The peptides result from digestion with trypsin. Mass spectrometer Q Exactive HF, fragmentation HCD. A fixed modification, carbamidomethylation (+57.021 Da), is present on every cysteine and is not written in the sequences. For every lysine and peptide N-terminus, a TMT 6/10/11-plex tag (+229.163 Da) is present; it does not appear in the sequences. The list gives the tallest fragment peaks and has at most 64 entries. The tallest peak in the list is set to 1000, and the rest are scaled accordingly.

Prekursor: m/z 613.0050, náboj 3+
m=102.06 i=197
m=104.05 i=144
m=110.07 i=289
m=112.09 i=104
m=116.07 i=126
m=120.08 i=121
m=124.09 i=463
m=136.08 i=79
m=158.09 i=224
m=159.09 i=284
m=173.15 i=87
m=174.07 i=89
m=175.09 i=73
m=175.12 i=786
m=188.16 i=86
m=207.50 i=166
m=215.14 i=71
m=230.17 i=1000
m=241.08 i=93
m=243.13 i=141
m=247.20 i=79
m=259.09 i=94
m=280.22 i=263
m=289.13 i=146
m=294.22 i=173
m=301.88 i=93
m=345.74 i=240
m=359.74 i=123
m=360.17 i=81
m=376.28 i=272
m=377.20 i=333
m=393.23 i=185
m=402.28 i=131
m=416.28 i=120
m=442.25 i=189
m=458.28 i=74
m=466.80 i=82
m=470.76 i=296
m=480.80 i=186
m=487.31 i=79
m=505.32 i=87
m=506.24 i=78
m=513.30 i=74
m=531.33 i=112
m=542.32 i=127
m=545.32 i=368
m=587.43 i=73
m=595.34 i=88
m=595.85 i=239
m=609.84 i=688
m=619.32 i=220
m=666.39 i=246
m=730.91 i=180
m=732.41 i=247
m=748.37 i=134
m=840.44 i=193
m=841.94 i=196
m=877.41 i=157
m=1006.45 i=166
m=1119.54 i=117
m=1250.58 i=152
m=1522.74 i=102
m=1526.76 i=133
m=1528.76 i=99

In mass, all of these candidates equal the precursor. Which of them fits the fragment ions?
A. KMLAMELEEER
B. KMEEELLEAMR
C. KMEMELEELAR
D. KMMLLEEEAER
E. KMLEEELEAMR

It is E, KMLEEELEAMR. Matches among the b and y ions: 8 for A, 13 for B, 6 for C, 6 for D and 18 for E.

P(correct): 99%
Identified fragments: 102.06 imm. E, 104.05 imm. M, 112.09 imm. R-NH3, 158.09 y1-NH3, 175.12 y1, 215.14 int LE-CO, 230.17 cleaved tag, 241.08 int EE-H2O, 243.13 int LE, 259.09 int EE, 289.13 y2-NH3, 294.22 b1++, 359.74 b2++, 360.17 y3-NH3, 377.20 y3, 416.28 b3++, 480.80 b4++, 506.24 y4, 545.32 b5++, 587.43 b1, 609.84 b6++, 619.32 y5, 666.39 b7++, 730.91 b8++, 748.37 y6, 877.41 y7, 1006.45 y8, 1119.54 y9, 1250.58 y10